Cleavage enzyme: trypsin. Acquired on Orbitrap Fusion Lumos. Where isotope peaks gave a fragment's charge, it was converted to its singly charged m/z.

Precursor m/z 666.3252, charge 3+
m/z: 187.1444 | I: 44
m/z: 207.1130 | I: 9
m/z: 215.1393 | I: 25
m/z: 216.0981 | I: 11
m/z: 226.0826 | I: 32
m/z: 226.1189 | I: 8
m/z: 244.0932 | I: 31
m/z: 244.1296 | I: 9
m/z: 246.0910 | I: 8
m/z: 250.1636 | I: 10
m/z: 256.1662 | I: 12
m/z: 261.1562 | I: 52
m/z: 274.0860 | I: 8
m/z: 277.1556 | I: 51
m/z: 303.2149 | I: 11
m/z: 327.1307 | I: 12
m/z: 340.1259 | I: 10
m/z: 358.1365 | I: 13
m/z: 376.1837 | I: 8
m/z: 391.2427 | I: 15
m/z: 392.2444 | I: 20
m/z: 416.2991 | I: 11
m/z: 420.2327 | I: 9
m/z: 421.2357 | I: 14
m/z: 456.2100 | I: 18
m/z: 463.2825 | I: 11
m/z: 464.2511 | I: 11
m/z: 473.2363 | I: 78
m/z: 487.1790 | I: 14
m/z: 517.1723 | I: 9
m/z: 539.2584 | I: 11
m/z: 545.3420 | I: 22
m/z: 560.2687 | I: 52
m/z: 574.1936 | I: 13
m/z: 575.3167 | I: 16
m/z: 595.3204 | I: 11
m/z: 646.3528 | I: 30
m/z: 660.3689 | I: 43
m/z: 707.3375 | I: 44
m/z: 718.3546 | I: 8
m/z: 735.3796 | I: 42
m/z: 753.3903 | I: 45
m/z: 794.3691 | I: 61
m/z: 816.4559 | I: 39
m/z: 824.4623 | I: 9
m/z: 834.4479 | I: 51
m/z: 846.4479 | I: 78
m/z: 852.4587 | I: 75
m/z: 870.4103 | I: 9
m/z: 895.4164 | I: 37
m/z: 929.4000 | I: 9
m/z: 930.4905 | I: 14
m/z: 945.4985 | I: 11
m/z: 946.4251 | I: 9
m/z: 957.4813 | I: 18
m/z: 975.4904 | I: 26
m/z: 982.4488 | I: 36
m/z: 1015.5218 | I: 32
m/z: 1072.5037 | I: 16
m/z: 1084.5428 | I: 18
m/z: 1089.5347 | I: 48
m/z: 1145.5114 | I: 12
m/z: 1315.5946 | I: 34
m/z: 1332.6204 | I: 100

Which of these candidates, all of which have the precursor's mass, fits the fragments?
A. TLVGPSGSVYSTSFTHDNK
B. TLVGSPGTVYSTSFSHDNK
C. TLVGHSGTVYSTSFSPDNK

TLVGHSGTVYSTSFSPDNK (C). b and y ions that find a matching peak: 3 for A, 3 for B and 14 for C.

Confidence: 0.99
Fragment assignments: 261.1562 y2 +NK; 376.1837 y3 +D; 473.2363 y4 +P; 560.2687 y5 +S; 707.3375 y6 +F; 794.3691 y7 +S; 895.4164 y8 +T; 982.4488 y9 +S; 1145.5114 y10 +Y; 215.1393 b2 +TL; 595.3204 b6; 753.3903 b8 +GT; 852.4587 b9 +V; 1015.5218 b10 +Y; 244.1296 y2-NH3; 456.2100 y4-NH3; 735.3796 b8-H2O; 834.4479 b9-H2O; 1084.5428 b11-H2O; 187.1444 a2; 824.4623 a9; 327.1307 PDN internal